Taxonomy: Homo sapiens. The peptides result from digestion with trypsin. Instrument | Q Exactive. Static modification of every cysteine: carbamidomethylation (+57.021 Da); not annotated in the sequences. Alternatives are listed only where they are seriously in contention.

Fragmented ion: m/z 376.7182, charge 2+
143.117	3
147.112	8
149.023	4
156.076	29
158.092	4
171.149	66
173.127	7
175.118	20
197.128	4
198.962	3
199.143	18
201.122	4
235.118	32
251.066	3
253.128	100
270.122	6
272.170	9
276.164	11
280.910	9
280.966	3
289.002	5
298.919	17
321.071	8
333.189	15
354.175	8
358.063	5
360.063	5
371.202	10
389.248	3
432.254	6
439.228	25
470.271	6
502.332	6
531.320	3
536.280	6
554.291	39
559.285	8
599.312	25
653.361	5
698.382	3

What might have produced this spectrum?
{"VVSLTPH": "99%"}

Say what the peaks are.
253.128 → y2
171.149 → a2
554.291 → y5
235.118 → y2-H2O
156.076 → y1
199.143 → b2
354.175 → y3
173.127 → internal SL-CO
536.280 → y5-H2O
653.361 → y6
201.122 → internal SL

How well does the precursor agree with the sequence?
Using the theoretical m/z of 376.7187, one obtains an error of -1.3 ppm.

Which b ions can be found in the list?
b2.

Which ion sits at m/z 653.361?
The peak at m/z 653.361 comes from y6, that is, the last 6 residues (VSLTPH), charge 1+.